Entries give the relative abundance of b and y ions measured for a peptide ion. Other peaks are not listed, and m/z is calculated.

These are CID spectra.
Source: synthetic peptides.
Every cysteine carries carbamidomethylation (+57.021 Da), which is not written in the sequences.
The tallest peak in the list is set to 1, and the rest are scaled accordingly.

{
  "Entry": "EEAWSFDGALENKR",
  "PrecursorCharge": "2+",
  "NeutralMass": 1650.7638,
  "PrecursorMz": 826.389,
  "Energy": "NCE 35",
  "peak_mz": [787.4421,902.4690,1136.5695,697.3466,1049.5375,865.3363,661.8280,546.2994,417.2568,659.3835,568.7884,761.8679,750.3093,603.2409,516.2089,730.4206,330.1296,1322.6488,922.3577,259.0925,525.2723,1477.6594,1235.5215,1106.4789,993.3948,1522.7285,1393.6859,394.2247,451.7382,739.3333,1349.5645,303.2139],
  "intensity": [1.00,0.44,0.27,0.26,0.20,0.14,0.14,0.10,0.10,0.09,0.09,0.07,0.07,0.06,0.06,0.05,0.05,0.04,0.04,0.03,0.03,0.03,0.02,0.02,0.02,0.01,0.01,0.01,0.01,0.01,0.01,0.01],
  "ion": ["y7","y8","y10","y12^2+","y9","b7","y11^2+","y4","y3","y5","y10^2+","y13^2+","b6","b5","b4","y6","b3","y11","b8","b2","y9^2+","b13","b11","b10","b9","y13","y12","y7^2+","y8^2+","b13^2+","b12","y2"]
}

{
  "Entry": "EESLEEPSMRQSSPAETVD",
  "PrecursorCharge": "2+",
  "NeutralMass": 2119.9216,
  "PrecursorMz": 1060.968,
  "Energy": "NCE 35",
  "peak_mz": [1404.6423,1490.6428,994.4493,631.2933,944.9151,894.3912,1533.6849,1403.6107,717.2938,1089.5171,718.3254,931.9255,1316.5787,1658.7327,1188.5201,1787.7753,588.2512,888.4094,1662.7275,1032.4191,996.4468,829.8699,933.4160,805.3574,459.2086,1220.5576,463.2035,1307.5896,702.8248,831.8674,901.3785,767.3461,654.2985,814.3465,334.1609,346.1245,534.2406,794.3514,545.2622,1587.6956,658.7930,1775.8116,1862.8436,1888.8229],
  "intensity": [1.00,0.74,0.73,0.56,0.41,0.32,0.23,0.19,0.16,0.16,0.15,0.15,0.12,0.09,0.09,0.08,0.08,0.08,0.07,0.07,0.06,0.06,0.05,0.05,0.04,0.04,0.03,0.03,0.03,0.03,0.02,0.02,0.02,0.01,0.01,0.01,0.01,0.01,0.01,0.01,0.01,0.01,0.01,0.01],
  "ion": ["y13","b13","b18^2+","y6","b17^2+","b16^2+","y14","b12","b6","y10","y7","y17^2+","b11","b15","b10","b16","b5","y16^2+","y15","b9","y18^2+","b15^2+","y9","y8","b4","y11","y4","y12","y13^2+","y15^2+","b8","y14^2+","y12^2+","b7","y3","b3","y5","b14^2+","y10^2+","b14","b11^2+","y16","y17","b17"]
}

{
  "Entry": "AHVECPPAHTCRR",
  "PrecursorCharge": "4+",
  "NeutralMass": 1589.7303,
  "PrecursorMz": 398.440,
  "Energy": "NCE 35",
  "peak_mz": [449.2272,497.7536,332.1715,577.7689,209.1033,597.2449,461.5521,437.2143,365.1823,385.5150,308.1717,642.2902,347.6525,299.1261,299.8206,500.2269,507.2383,175.1190,367.5029,431.6974,166.1137,246.1290,331.2201,491.2507,164.4218,296.6528,333.8203,267.4697,420.8465,219.1108,694.2977,592.2984,791.3505,800.3944,691.8245,729.3573,862.3876],
  "intensity": [1.00,0.89,0.38,0.35,0.29,0.26,0.25,0.12,0.11,0.08,0.07,0.07,0.05,0.04,0.04,0.04,0.04,0.03,0.03,0.03,0.02,0.02,0.02,0.01,0.01,0.01,0.01,0.01,0.01,0.01,0.01,0.01,0.01,0.01,0.01,0.01,0.01],
  "ion": ["y7^2+","y8^2+","y8^3+","y9^2+","b2","b5","y11^3+","b4","y5^2+","y9^3+","b3","y10^2+","b6^2+","b5^2+","y7^3+","b9^2+","y12^3+","y1","b10^3+","b8^2+","y2^2+","y3^2+","y2","y3","y3^3+","y4^2+","b9^3+","y6^3+","b11^3+","b4^2+","b6","y4","b7","y6","y11^2+","y5","b8"]
}

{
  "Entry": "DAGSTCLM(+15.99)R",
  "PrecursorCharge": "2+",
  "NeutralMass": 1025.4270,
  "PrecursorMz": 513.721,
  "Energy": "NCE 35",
  "peak_mz": [420.6888,696.3168,840.3702,595.2690,783.3488,331.1248,322.1544,244.0928,187.0713,435.2384,705.2872,456.2073,852.3226,175.1190,432.1725,392.1780,592.2031],
  "intensity": [1.00,0.77,0.50,0.46,0.33,0.28,0.22,0.21,0.19,0.16,0.13,0.12,0.11,0.11,0.08,0.07,0.04],
  "ion": ["y7^2+","y5","y7","y4","y6","b4","y2","b3","b2","y3","b7","y8^2+","b8","y1","b5","y6^2+","b6"]
}

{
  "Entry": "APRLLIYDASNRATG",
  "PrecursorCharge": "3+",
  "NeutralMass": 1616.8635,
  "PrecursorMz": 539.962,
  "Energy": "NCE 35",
  "peak_mz": [721.3992,507.2926,471.7740,534.2595,605.3002,414.2605,664.4504,518.2681,477.7174,685.8806,771.9230,550.8086,551.3664,676.3373,332.7289,791.3642,827.5138,177.0870,338.6723,942.5407,396.1858,607.8300,303.1537,404.2252,954.4276,276.1868,438.2823,248.1241,590.8015,1013.5778,725.3940,169.0972,647.3435,325.1983,163.1028],
  "intensity": [1.00,0.44,0.25,0.25,0.24,0.20,0.20,0.14,0.14,0.11,0.11,0.11,0.11,0.09,0.08,0.07,0.07,0.07,0.05,0.04,0.04,0.03,0.03,0.02,0.01,0.01,0.01,0.01,0.01,0.01,0.01,0.01,0.01,0.01,0.01],
  "ion": ["b13^2+","b9^2+","b8^2+","y10^2+","y6","b7^2+","b6","y5","y9^2+","b12^2+","b14^2+","b10^2+","b5","y7","b6^2+","y8","b7","y2","y7^2+","b8","y8^2+","b11^2+","y6^2+","y4","y9","b5^2+","b4","y3","y11^2+","b9","y13^2+","b2","y12^2+","b3","b3^2+"]
}

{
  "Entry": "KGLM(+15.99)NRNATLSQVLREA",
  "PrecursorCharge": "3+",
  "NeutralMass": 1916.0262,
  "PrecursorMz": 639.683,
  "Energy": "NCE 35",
  "peak_mz": [894.9729,802.4418,715.3826,715.4097,587.3511,488.2827,915.5258,558.3032,866.4622,665.8484,736.4024,501.7611,716.3872,771.9247,544.3090,375.1987,601.3304,1016.5735,849.9752,914.4965,508.7904,679.3810,451.2373,830.4301,358.2085,901.4672,401.7245,1087.6106,415.7187,1002.5150,1201.6536,1115.5990,1202.6310,446.2432,458.2665,299.2078,186.1237,294.1792,219.0975,188.1030,1330.6896,1542.8420,1357.7546,1471.7976],
  "intensity": [1.00,0.29,0.20,0.20,0.18,0.15,0.12,0.12,0.08,0.07,0.06,0.06,0.06,0.06,0.05,0.05,0.04,0.04,0.04,0.04,0.04,0.03,0.03,0.02,0.02,0.02,0.02,0.01,0.01,0.01,0.01,0.01,0.01,0.01,0.01,0.01,0.01,0.01,0.01,0.01,0.01,0.01,0.01,0.01],
  "ion": ["y16^2+","y7","b13^2+","y6","y5","y4","y8","b10^2+","y15^2+","b12^2+","y13^2+","b9^2+","b6","b14^2+","y10^2+","y3","y11^2+","y9","b15^2+","b16^2+","y9^2+","y12^2+","b8^2+","b7","y6^2+","b8","y7^2+","y10","b7^2+","b9","y11","b10","b11","b4","y8^2+","b3","b2","y5^2+","y2","y3^2+","b12","b14","y12","y13"]
}

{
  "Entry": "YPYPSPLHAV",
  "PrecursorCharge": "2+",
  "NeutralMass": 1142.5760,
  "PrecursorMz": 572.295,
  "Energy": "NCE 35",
  "peak_mz": [513.7558,720.4039,478.2372,442.2372,424.1867,261.1234,883.4672,490.7636,818.4083,536.3191,623.3511,326.1823,955.4672,360.7056,312.1792,189.1234,608.2715,521.2394,1026.5044,980.5200,439.2664,268.6632],
  "intensity": [1.00,0.61,0.57,0.35,0.27,0.24,0.21,0.19,0.13,0.11,0.09,0.08,0.05,0.05,0.04,0.03,0.02,0.02,0.02,0.02,0.01,0.01],
  "ion": ["b9^2+","y7","b8^2+","y8^2+","b3","b2","y8","y9^2+","b7","y5","y6","y3","b8","y7^2+","y6^2+","y2","b5","b4","b9","y9","y4","y5^2+"]
}